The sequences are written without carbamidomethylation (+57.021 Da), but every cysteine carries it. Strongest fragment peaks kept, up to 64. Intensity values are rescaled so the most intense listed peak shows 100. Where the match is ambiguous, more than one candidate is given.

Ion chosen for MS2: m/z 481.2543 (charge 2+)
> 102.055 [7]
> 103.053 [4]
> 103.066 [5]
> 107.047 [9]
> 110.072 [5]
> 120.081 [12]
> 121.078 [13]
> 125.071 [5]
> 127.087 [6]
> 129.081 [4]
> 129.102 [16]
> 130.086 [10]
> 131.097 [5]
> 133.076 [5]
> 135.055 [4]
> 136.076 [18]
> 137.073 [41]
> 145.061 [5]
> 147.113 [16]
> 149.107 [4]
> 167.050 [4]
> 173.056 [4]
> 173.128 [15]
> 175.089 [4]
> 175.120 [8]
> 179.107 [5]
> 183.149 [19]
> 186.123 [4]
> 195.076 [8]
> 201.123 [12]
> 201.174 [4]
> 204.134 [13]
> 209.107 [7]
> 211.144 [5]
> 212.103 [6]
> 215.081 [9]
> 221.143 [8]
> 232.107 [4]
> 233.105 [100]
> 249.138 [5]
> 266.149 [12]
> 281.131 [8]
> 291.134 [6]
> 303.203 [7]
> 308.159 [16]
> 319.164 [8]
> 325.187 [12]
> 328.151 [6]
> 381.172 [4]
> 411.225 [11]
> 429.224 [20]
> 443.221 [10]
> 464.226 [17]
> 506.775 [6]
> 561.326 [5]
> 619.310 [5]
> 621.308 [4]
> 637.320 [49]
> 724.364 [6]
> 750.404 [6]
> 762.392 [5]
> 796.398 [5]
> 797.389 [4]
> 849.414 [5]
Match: NPIPETYK, high
Formula: C44H68N10O14
Monoisotopic mass: 960.4916 Da
Mass error: +2.5 ppm
Share of listed intensity explained: 29%
Order not shown by the fragments: N1-P2, P4-E5, T6-Y7
Ion assignments: 102.055 [Imm-E]; 129.102 [y1-H2O]; 130.086 [y1-NH3]; 136.076 [Imm-Y]; 147.113 [y1]; 195.076 [b2-NH3]; 212.103 [b2]; 308.159 [b3-NH3]; 319.164 [y5++]; 325.187 [b3]; 328.151 [PET internal]; 411.225 [y3]; 619.310 [y5-H2O]; 637.320 [y5]; 750.404 [y6]; 797.389 [b7-H2O]

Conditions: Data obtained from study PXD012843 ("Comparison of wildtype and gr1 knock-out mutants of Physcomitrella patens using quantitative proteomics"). Source species: Physcomitrium patens. Sample conditions: material: protonema; treatment: low light; mixed genotypes: wild type background (plastid roGFP2 sensor line) and gr1 knockout. Digestion of the proteins employed trypsin. Spectra were acquired by HCD fragmentation; the instrument was Q Exactive.